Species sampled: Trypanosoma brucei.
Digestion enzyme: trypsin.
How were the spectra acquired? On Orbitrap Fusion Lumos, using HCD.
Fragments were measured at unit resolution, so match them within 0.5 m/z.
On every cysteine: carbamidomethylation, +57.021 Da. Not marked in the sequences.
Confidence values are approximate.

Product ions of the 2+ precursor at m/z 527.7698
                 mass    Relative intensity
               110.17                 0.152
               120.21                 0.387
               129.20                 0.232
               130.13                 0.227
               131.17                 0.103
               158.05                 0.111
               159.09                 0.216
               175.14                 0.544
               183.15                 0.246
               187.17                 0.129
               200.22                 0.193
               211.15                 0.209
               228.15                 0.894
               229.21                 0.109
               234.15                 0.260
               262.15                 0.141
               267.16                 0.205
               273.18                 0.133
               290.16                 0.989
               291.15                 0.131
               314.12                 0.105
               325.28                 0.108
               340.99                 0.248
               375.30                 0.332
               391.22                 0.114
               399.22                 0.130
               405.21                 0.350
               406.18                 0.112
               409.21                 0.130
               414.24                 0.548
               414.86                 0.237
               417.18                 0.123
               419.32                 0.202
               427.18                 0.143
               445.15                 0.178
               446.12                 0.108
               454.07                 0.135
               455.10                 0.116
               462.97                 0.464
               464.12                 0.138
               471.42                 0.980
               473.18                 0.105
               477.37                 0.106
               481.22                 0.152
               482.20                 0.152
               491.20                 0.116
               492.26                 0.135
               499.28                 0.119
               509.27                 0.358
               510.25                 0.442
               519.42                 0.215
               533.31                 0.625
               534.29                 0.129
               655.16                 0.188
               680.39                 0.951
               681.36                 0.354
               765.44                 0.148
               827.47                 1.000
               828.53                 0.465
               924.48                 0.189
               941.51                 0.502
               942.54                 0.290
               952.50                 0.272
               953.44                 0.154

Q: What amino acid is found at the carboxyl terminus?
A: R = arginine.

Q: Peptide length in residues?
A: The peptide has 8 residues.

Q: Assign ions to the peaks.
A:
175.14	y1 +R
290.16	y2 +D
405.21	y3 +D
533.31	y4 +K
267.16	y4²⁺
680.39	y5 +F
827.47	y6 +F
414.24	y6²⁺
941.51	y7 +N
471.42	y7²⁺
228.15	b2 +IN
375.30	b3 +F
765.44	b6 +FKD
273.18	y2-NH3
924.48	y7-NH3
211.15	b2-NH3
200.22	a2
120.21	immonium F
406.18	y3 13C
534.29	y4 13C
681.36	y5 13C
828.53	y6 13C
942.54	y7 13C

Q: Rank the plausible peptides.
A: INFFKDDR (99%)